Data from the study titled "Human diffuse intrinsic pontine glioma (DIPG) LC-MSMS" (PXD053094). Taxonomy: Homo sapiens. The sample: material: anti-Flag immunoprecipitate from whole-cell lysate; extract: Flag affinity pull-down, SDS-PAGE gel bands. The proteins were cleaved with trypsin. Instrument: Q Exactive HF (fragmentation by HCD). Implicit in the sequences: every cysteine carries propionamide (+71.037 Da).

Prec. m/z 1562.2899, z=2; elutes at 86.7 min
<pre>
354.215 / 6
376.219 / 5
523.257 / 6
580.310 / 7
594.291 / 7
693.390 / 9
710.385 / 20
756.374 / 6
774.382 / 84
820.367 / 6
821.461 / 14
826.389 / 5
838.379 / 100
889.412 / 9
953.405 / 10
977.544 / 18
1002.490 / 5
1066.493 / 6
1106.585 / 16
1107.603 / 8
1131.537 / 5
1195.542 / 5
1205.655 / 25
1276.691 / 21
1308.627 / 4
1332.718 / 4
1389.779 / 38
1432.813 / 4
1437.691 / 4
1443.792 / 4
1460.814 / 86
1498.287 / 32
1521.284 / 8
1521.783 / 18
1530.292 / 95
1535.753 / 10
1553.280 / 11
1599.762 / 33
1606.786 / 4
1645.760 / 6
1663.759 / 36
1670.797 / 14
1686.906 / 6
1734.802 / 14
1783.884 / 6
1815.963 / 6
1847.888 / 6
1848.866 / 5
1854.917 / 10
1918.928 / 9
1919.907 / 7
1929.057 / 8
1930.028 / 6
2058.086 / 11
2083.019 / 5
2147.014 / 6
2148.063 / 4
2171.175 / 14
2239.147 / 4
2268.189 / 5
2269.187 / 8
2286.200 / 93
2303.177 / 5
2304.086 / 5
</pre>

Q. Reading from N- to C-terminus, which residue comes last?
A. Lysine (K).

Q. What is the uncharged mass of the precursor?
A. The value is 3122.565 Da, the product of (m/z − 1.00728) and 2.

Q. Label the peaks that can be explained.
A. y3 +TQK (376.219), y4 +M(+15.99) (523.257), y5 +A (594.291), y7 +PM(+15.99) (838.379), y8 +D (953.405), y9 +L (1066.493), y10 +E (1195.542), y11 +L (1308.627), y14 +PEE (1663.759), y15 +A (1734.802), y16 +L (1847.888), y17 +A (1918.928), y19 +EV (2147.014), b4 (354.215), b6 +PE (580.310), b7 +L (693.390), b8 +Q (821.461), b10 +GV (977.544), b11 +E (1106.585), b12 +V (1205.655), b13 +A (1276.691), b14 +L (1389.779), b15 +A (1460.814), b17 +PE (1686.906), b18 +E (1815.963), b19 +L (1929.057), b20 +E (2058.086), b21 +L (2171.175), b22 +D (2286.200), y7-CH4SO (774.382), y7-H2O (820.367), y8-CH4SO (889.412), y9-CH4SO (1002.490), y10-CH4SO (1131.537), y14-CH4SO (1599.762), y14-H2O (1645.760), y15-CH4SO (1670.797), y16-CH4SO (1783.884), y17-CH4SO (1854.917), y19-CH4SO (2083.019), b15-NH3 (1443.792), b22-H2O (2268.189), b22-NH3 (2269.187), a15 (1432.813), prec-CH4SO++ (1530.292), prec-H2O++ (1553.280)

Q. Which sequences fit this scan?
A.
1. KGPAPELQGVEVALAPEELELDPM(+15.99)AM(+15.99)TQK, probability 99%

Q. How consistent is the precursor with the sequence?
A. theoretical_mz=1562.2831; error=+4.4 ppm.

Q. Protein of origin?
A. Splicing factor 3B subunit 2 (SF3B2, Q13435), residues 815 to 843.

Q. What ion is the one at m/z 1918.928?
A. For m/z 1918.928, the assignment is y17: the last 17 residues (ALAPEELELDPMAMTQK), charge 1+.